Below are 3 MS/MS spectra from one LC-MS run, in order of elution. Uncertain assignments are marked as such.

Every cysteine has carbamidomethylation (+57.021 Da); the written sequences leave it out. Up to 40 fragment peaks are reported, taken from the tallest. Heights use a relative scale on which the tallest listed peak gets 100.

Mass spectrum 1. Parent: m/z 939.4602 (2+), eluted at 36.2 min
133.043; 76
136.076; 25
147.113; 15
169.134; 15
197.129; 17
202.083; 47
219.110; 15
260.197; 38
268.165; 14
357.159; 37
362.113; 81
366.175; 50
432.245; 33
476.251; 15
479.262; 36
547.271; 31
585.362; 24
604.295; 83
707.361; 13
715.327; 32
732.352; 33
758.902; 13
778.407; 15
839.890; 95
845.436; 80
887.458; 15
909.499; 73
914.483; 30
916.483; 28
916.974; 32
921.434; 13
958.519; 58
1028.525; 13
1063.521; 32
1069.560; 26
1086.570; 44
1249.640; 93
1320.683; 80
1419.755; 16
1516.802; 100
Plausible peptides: {"SNCPVAYQILQGN(+0.98)GDLK": 0.99}
Mass error: +3.7 ppm
Bonds covered: 14 of 16
Source protein: Ubiquitin carboxyl-terminal hydrolase 9X (USP9X, Q93008)
Location: 2396-2412
Residues whose order the peaks leave open: S1-N2, G14-D15
Ions assigned: C(cam) immonium at 133.04; Y immonium at 136.08; y1 at 147.11; internal PV-CO at 169.13; internal PV at 197.13; b2 at 202.08; y2 at 260.20; internal PVA at 268.17; internal CPV at 357.16; b3 at 362.11; y4 at 432.25; internal AYQI at 476.25; y5 at 547.27; y6 at 604.30; y7-NH3 at 715.33; y7 at 732.35; y14 2+ at 758.90; y8 at 845.44; y9 at 958.52; y10-NH3 at 1069.56; y10 at 1086.57; y11 at 1249.64; y12 at 1320.68; y13 at 1419.76; y14 at 1516.80

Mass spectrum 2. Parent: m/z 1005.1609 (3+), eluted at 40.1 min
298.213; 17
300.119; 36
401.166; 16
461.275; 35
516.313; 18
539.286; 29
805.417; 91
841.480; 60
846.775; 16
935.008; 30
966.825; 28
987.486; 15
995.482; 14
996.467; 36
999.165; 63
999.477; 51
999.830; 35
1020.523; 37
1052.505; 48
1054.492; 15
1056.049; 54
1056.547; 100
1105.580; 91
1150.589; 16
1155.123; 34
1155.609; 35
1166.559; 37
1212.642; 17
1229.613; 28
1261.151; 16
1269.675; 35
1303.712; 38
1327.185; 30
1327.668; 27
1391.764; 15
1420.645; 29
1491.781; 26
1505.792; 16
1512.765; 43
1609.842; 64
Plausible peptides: {"DGSTDNNVVAGDRPLIDWDQIREEGLK with an M+1 precursor": 0.30, "DGSTDNN(+0.98)VVAGDRPLIDWDQIREEGLK": 0.25}
Ions assigned (best match): precursor-NH3 3+ at 999.17; y17 2+ at 1020.52; y18 2+ at 1056.05; y18 2+ M+1 at 1056.55; y19 2+ at 1105.58; y20 2+ at 1155.12

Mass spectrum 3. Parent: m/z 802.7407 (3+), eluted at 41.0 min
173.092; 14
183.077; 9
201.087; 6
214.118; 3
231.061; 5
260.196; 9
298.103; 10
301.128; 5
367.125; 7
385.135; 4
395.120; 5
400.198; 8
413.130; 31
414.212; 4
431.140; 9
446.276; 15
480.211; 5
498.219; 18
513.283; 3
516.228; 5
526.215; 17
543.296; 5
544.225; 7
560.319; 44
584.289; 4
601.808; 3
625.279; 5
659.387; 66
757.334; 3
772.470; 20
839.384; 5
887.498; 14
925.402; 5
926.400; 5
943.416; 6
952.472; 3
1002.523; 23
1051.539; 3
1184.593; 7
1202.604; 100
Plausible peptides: {"(+42.01)-TASPKEYTAGREADDIVNWLK": 0.80, "TASPK(+42.01)EYTAGREADDIVNWLK": 0.10}
Source protein: Protein disulfide-isomerase (P4HB, P07237)
Location: 110-130
Ions assigned (best match): internal TA at 173.09; internal EA-H2O at 183.08; internal EA at 201.09; internal VN at 214.12; internal DD at 231.06; y2 at 260.20; internal NW at 301.13; internal VNW at 400.20; internal NWL at 414.21; internal EADD at 431.14; y3 at 446.28; internal IVNW at 513.28; y4-NH3 at 543.30; y4 at 560.32; y10 2+ at 601.81; y5 at 659.39; y6 at 772.47; y7 at 887.50; y8 at 1002.52; y10-H2O at 1184.59; y10 at 1202.60

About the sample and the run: The sample analysed here came from Homo sapiens. Sample conditions: run type: fraction series; strain: MHCC97H; material: cells; health: hepatocellular carcinoma; method: Q Exactive, data-dependent LC-MS/MS; fraction: fraction 4. Note that fragmentation was by HCD.